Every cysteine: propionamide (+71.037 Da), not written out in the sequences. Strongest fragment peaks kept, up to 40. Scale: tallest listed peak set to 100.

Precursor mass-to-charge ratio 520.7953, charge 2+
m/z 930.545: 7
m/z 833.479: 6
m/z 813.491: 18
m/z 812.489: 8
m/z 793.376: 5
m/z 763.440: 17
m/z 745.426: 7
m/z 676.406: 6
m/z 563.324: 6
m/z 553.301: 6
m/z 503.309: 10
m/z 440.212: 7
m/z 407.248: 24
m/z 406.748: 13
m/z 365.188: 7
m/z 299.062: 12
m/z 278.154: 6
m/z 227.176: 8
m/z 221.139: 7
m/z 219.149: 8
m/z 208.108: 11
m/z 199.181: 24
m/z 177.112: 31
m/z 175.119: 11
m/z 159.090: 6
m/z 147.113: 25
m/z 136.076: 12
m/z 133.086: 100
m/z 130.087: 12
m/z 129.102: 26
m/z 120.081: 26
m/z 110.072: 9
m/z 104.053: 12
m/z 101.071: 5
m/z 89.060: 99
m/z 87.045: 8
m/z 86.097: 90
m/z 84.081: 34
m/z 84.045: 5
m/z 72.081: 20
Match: none found

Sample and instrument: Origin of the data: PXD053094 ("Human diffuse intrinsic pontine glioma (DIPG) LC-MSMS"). Origin (species): Homo sapiens. Proteins were subjected to digestion with trypsin. The spectra come from Q Exactive HF, and fragmentation was by HCD.